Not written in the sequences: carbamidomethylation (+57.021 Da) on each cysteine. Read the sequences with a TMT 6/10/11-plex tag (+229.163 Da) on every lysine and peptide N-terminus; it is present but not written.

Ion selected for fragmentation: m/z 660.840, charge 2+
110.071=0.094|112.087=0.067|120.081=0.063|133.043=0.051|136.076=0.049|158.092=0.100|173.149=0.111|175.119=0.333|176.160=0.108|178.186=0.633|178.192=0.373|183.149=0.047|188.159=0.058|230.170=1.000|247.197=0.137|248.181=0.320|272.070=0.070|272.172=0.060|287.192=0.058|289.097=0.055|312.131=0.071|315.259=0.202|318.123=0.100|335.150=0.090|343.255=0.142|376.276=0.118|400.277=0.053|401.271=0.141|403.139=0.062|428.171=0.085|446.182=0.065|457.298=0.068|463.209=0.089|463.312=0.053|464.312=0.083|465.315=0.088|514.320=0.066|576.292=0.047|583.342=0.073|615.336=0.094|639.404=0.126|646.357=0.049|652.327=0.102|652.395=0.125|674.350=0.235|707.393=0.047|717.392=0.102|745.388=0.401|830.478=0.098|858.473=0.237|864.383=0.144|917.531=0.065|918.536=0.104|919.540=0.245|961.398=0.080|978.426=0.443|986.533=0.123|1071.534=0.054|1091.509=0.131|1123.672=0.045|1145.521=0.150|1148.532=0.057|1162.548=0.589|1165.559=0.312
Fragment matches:
112.087  imm(R-NH3)
133.043  imm(C(cam))
158.092  y1-NH3
175.119  y1
230.170  whole tag
289.097  int GCA
315.259  a1
318.123  y2-NH3
335.150  y2
343.255  b1
403.139  int NGCA
446.182  y3-NH3
457.298  b2
463.209  y3
514.320  b3
576.292  y4
646.357  a4
652.327  prec-NH3++
674.350  b4
717.392  a5
745.388  b5
830.478  a6
858.473  b6
864.383  y7
961.398  y8-NH3
978.426  y8
986.533  b7
Assignment: INGCAIQCR
Confidence: 0.99
Formula: C50[13C]4H94N17[15N]O16S2
Calculated mass: 1319.6641 Da
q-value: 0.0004
Residues whose order the peaks leave open: none

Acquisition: Sample organism: Homo sapiens. The digestion used trypsin. Peptides were fragmented with HCD and the spectra were recorded on Q Exactive.